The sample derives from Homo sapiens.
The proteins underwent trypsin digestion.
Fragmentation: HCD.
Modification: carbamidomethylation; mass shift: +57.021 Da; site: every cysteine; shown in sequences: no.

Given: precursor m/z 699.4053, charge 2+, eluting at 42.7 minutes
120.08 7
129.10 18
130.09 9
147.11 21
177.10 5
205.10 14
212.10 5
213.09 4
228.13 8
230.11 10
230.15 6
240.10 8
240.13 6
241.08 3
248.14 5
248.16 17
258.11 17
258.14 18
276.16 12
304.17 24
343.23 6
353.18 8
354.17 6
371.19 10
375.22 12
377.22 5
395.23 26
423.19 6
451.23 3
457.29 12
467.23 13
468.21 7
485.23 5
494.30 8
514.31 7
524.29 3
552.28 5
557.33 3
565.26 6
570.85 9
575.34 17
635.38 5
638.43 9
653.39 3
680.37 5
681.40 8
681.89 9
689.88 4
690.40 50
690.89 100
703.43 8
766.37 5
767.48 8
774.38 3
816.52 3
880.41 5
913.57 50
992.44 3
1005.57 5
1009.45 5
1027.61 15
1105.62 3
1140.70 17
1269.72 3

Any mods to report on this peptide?
No modifications to list.

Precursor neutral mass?
It is 1396.796 Da, since (m/z − 1.00728) × 2 gives that value.

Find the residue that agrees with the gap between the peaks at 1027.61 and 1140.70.
The difference is 113.09, which corresponds to leucine or isoleucine (L/I), residue mass 113.08.

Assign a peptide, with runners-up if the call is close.
  QELNPLKSIVEK 0.99

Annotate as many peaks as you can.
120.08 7 ?
129.10 18 y1-H2O
130.09 9 y1-NH3
147.11 21 y1
177.10 5 ?
205.10 14 ?
212.10 5 int. NP
213.09 4 ?
228.13 8 int. LN
230.11 10 a2
230.15 6 ?
240.10 8 b2-H2O
240.13 6 ?
241.08 3 b2-NH3
248.14 5 ?
248.16 17 ?
258.11 17 b2
258.14 18 y2-H2O
276.16 12 y2
304.17 24 ?
343.23 6 ?
353.18 8 b3-H2O
354.17 6 b3-NH3
371.19 10 b3
375.22 12 y3
377.22 5 ?
395.23 26 ?
423.19 6 ?
451.23 3 ?
457.29 12 y8++
467.23 13 b4-H2O
468.21 7 b4-NH3
485.23 5 b4
494.30 8 ?
514.31 7 y9++
524.29 3 ?
552.28 5 ?
557.33 3 y5-H2O
565.26 6 b5-NH3
570.85 9 y10++
575.34 17 y5
635.38 5 y11++
638.43 9 int. PLKSIV
653.39 3 ?
680.37 5 ?
681.40 8 ?
681.89 9 ?
689.88 4 ?
690.40 50 p-H2O++
690.89 100 p-NH3++
703.43 8 y6
766.37 5 ?
767.48 8 ?
774.38 3 ?
816.52 3 y7
880.41 5 ?
913.57 50 y8
992.44 3 ?
1005.57 5 b9-H2O
1009.45 5 ?
1027.61 15 y9
1105.62 3 b10-NH3
1140.70 17 y10
1269.72 3 y11

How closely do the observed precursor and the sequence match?
m/z calculated: 699.4036. Resulting error: +2.5 ppm.

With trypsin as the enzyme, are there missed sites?
Yes: after K7 (1 in all).